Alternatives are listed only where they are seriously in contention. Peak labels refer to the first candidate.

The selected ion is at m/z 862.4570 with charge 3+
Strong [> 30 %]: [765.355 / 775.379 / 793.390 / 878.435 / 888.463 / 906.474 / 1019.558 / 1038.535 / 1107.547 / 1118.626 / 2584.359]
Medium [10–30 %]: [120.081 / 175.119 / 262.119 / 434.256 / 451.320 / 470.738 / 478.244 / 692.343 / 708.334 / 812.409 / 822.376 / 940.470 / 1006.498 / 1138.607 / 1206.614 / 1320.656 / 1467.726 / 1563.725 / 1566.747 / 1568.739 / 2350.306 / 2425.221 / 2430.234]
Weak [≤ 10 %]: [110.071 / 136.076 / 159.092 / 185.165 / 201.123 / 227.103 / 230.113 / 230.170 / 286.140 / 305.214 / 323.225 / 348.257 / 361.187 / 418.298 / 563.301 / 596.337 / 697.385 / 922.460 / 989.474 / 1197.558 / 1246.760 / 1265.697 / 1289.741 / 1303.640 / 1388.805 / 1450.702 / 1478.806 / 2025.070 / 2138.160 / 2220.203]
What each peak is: 175.12 y1 +R | 478.24 y4 +ATM | 708.33 y6 +TE | 765.36 y7 +G | 878.44 y8 +L | 1006.50 y9 +Q | 1107.55 y10 +T | 1206.61 y11 +V | 1320.66 y12 +N | 1467.73 y13 +F | 434.26 b1 +[TMTpro]-E | 563.30 b2 +E | 692.34 b3 +E | 793.39 b4 +T | 906.47 b5 +I | 1019.56 b6 +L | 1118.63 b7 +V | 1265.70 b8 +F | 1478.81 b10 +NV | 989.47 y9-NH3 | 1303.64 y12-NH3 | 1450.70 y13-NH3 | 775.38 b4-H2O | 888.46 b5-H2O | 201.12 internal VT | 230.11 internal TQ | 262.12 internal FN | 361.19 internal VFN | 120.08 imm(F) | 305.21 intact tag
Candidate: [TMTpro]-EEETILVFNVTQLGTEATMR
Confidence: 99%
Chemical formula: C106[13C]7H186N26[15N]2O38S | Calculated monoisotopic mass: 2584.3379 Da | Cleavages seen: 16 of 19 | Source protein: Vacuolar protein sorting 13 homolog C (Vps13c, A0A8I5ZMR7) | Observed mass: 2584.349 Da

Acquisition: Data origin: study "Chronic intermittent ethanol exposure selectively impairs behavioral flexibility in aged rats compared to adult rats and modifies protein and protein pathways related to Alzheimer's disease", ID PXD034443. This sample is of Rattus norvegicus origin. Sample details: material: hippocampus; time: young adult (8 weeks old at start); tmt mix: ethanol gavage and water gavage rats; fraction: 21. Proteins were cut into peptides with trypsin. Measured on Q Exactive HF.